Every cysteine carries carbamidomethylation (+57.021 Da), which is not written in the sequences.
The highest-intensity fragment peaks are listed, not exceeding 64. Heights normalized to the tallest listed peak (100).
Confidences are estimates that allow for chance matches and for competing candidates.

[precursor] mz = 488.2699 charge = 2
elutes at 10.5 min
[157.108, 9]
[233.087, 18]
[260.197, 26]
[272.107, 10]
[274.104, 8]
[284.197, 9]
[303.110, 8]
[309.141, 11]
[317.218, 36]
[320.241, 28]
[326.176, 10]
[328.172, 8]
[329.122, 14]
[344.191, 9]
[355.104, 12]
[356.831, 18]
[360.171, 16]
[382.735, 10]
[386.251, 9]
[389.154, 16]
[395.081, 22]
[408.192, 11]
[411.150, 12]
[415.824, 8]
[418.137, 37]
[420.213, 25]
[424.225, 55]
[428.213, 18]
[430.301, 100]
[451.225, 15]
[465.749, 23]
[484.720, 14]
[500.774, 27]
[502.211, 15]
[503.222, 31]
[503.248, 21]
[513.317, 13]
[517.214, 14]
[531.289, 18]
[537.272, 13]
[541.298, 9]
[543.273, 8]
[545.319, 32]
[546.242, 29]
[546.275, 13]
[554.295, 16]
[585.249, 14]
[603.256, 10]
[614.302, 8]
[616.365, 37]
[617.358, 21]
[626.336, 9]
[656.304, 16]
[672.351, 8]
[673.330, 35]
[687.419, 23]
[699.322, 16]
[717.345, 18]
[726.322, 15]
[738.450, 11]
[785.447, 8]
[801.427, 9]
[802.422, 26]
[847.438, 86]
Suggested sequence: KCAADLGLK (very high)
PTMs: only the fixed ones
Molecular formula: C41H74N12O13S
Error: +3.4 ppm
Cleavages seen: 6 of 8
Marked peaks:
260.197 → y2
317.218 → y3
430.301 → y4
545.319 → y5
616.365 → y6
847.438 → y8
424.225 → y8 2+
360.171 → b3
546.242 → b5
272.107 → b2-NH3
699.322 → b7-NH3
284.197 → int(LGL)
303.110 → int(CAA)
418.137 → int(CAAD)

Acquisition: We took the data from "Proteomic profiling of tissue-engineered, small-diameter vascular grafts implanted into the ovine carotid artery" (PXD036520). The sample under study is from Ovis aries. Proteolysis was carried out with trypsin. The spectra were recorded on timsTOF Pro.